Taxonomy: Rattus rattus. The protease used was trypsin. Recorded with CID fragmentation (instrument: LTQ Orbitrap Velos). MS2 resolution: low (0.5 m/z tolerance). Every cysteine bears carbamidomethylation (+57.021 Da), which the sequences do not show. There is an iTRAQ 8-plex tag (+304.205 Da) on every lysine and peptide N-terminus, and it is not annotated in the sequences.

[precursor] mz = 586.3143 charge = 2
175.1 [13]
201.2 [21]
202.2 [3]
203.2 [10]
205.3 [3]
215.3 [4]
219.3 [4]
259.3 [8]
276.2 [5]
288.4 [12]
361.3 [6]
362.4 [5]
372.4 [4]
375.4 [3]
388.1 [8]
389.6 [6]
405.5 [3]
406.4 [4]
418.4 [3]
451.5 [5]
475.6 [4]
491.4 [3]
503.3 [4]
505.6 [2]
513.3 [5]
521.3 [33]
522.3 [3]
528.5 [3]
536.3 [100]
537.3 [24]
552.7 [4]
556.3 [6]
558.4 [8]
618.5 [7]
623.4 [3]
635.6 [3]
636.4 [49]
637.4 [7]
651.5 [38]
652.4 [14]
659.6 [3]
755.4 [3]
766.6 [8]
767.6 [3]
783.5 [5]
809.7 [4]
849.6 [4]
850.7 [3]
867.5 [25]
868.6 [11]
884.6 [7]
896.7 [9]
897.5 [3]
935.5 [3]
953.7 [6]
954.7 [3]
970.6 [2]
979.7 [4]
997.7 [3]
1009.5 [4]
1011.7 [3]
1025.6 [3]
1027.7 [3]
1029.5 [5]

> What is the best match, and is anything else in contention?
{"TDDFITR": "secure, 99%"}

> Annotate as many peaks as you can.
y1: 175.1
y2-NH3: 259.3
y2: 276.2
y3-NH3: 372.4
b1: 406.4
b2-H2O: 503.3
b2: 521.3
b2 M+1: 522.3
y4: 536.3
y4 M+1: 537.3
b3-H2O: 618.5
b3: 636.4
b3 M+1: 637.4
y5: 651.5
y5 M+1: 652.4
y6: 766.6
y6 M+1: 767.6
b4: 783.5
b5: 896.7
b5 M+1: 897.5
b6-H2O: 979.7
b6: 997.7

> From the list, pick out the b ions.
b1, b2, b3, b4, b5 and b6.

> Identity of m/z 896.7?
m/z 896.7 is labelled b5, which refers to the first 5 residues (TDDFI), charge 1+.

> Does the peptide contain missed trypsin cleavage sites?
No, none.